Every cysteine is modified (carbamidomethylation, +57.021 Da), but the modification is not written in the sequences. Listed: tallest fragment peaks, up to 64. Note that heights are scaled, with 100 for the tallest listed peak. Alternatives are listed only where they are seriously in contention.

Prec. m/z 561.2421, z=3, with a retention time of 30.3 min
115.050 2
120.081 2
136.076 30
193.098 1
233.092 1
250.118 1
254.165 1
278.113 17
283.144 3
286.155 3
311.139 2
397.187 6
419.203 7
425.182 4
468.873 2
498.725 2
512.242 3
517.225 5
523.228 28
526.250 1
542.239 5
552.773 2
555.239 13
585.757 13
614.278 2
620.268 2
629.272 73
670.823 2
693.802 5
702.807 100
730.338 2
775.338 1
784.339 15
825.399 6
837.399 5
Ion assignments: 526.250 y4, 730.338 y6 +GF, 498.725 y8 2+ +HE, 542.239 y9 2+ +S, 585.757 y10 2+ +S, 629.272 y11 2+ +S, 702.807 y12 2+ +F, 468.873 y12 3+, 784.339 y13 2+ +Y, 523.228 y13 3+, 115.050 b2 +GG, 278.113 b3 +Y, 425.182 b4 +F, 620.268 y11-H2O 2+, 693.802 y12-H2O 2+, 775.338 y13-H2O 2+, 250.118 a3, 397.187 a4, 555.239 precursor-H2O 3+, 283.144 internal YF-CO, 311.139 internal YF, 120.081 F immonium, 136.076 Y immonium
Suggested sequence: GGYFSSSHEGFSYEK [high]
Modifications: none | Theoretical neutral mass: 1680.7056 Da | Stretches of unproven order: H8-E9, G10-F11, S12-K15

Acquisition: Sample conditions: run type: standard. Fragmented using HCD. These are synthetic peptides, not a digest.